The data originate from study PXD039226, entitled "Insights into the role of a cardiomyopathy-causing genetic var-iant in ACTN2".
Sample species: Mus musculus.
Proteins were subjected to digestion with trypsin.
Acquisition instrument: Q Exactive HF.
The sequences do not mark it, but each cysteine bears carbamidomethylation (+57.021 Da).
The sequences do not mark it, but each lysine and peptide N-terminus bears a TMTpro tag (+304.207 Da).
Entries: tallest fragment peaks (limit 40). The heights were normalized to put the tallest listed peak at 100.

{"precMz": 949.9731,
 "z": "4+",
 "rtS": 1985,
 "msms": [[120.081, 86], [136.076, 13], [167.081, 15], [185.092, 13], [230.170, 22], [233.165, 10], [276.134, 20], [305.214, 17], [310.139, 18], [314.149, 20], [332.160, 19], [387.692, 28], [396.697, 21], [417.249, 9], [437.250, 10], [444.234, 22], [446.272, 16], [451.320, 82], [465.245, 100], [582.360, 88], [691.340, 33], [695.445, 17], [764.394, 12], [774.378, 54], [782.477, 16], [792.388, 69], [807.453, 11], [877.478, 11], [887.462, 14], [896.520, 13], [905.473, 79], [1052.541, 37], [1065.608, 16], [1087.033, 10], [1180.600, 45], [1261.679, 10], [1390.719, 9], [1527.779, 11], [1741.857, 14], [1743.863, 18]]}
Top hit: CPETLFQPSFIGMESAGIHETTYNSIMK
Assignment confidence: very high
Also possible: none found
Modified residues: only the fixed ones
Theoretical neutral mass: 3795.8807 Da
Order not fixed by the main ion series: P2-E3, P8-I11, G12-I18, T21-Y23
Peaks accounted for:
| m/z | ion |
|---|---|
| 120.081 | imm. F |
| 136.076 | imm. Y |
| 167.081 | internal PS-H2O |
| 185.092 | internal PS |
| 276.134 | internal FQ |
| 305.214 | intact tag |
| 314.149 | internal PSF-H2O |
| 332.160 | internal PSF |
| 437.250 | a1 |
| 451.320 | y1 |
| 465.245 | b1 |
| 582.360 | y2 |
| 691.340 | b3 |
| 695.445 | y3 |
| 764.394 | y10++ |
| 774.378 | b4-H2O |
| 782.477 | y4 |
| 792.388 | b4 |
| 877.478 | a5 |
| 887.462 | b5-H2O |
| 896.520 | y5 |
| 905.473 | b5 |
| 1052.541 | b6 |
| 1087.033 | y17++ |
| 1180.600 | b7 |
| 1261.679 | y8 |
| 1390.719 | y9 |
| 1527.779 | y10 |